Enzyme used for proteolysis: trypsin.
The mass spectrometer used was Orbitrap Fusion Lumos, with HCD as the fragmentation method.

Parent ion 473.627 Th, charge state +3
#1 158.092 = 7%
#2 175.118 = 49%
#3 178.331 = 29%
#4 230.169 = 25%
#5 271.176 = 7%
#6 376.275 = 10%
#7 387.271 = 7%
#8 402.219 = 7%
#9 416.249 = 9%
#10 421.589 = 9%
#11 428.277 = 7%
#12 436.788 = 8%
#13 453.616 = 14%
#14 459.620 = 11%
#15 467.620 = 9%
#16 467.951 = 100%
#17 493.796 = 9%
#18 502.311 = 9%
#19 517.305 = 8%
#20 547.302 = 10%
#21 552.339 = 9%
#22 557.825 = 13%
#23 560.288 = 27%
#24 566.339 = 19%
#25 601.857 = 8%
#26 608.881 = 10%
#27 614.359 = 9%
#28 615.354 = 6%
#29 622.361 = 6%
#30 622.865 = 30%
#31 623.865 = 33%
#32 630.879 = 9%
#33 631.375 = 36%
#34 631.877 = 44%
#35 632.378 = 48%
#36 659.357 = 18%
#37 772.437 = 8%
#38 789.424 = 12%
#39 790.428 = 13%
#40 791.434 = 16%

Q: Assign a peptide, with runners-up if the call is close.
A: (+229.16)-RK(+229.16)EMQLR
Match confidence: high, 98%

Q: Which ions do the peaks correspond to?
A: y1-NH3 (158.092), y1 (175.118), whole tag (230.169), y2-NH3 (271.176), b3-NH3²⁺ (428.277), b3²⁺ (436.788), precursor-H2O³⁺ (467.620), precursor-NH3³⁺ (467.951), b4-NH3²⁺ (493.796), b4²⁺ (502.311), y6²⁺ (517.305), y4 (547.302), b5-NH3²⁺ (557.825), b5²⁺ (566.339)

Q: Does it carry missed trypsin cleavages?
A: Total missed: 2 (after R1 and K2).